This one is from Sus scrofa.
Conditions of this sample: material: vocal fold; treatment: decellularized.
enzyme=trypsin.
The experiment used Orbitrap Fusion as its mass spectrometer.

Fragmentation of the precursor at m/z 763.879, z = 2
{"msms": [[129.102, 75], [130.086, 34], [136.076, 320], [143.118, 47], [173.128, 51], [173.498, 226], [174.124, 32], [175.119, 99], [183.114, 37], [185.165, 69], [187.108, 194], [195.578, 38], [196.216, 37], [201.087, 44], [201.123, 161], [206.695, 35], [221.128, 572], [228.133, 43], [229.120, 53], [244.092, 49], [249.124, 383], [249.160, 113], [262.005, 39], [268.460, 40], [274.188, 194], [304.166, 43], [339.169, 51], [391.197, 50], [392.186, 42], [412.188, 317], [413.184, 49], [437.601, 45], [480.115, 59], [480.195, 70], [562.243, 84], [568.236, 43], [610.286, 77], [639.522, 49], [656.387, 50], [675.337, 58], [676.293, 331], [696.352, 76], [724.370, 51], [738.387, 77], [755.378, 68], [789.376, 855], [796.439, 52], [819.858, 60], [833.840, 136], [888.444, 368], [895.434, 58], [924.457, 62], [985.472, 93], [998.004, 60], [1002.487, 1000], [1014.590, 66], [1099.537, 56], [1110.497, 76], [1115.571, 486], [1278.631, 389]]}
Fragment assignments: y1 +R 175.119, y2 +E 304.166, y4 +EE 562.243, y5 +N 676.293, y6 +L 789.376, y7 +V 888.444, y8 +N 1002.487, y9 +L 1115.571, y10 +Y 1278.631, b2 +TF 249.124, b3 +Y 412.188, b6 +LNV 738.387, y8-NH3 985.472, a2 221.128, int. LN 228.133, int. NE 244.092, int. YLN 391.197, imm(Y) 136.076
Best match: TFYLNVLNEEER (98%)
Modified residues: none
Explained intensity: 65%
Bonds covered: 9 of 11
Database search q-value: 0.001
Neutral mass: 1525.743 Da
Residues the ladder does not order: T1-F2